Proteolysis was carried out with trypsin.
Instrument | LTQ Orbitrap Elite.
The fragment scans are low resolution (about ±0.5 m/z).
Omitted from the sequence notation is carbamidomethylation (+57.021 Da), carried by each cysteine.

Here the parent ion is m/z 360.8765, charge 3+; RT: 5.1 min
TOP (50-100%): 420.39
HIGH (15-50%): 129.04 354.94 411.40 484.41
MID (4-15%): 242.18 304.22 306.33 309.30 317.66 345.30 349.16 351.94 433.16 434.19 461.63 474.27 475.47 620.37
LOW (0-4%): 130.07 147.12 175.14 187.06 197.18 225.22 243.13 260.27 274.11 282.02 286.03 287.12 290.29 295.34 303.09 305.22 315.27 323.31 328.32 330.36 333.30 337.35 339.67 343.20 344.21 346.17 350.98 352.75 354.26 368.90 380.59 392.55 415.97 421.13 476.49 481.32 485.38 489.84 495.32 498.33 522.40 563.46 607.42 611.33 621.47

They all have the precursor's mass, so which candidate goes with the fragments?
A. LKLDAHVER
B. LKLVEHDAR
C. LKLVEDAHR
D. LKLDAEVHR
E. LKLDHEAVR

LKLDHEAVR, option E. Matched ions (b and y): 9 for A, 6 for B, 6 for C, 8 for D and 13 for E.

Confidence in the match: very high
Explained peaks: 175.14: y1, 345.30: y3, 474.27: y4, 306.33: y5^2+, 420.39: y7^2+, 484.41: y8^2+, 242.18: b2, 304.22: b5^2+, 368.90: b6^2+, 411.40: y7-H2O^2+, 475.47: y8-H2O^2+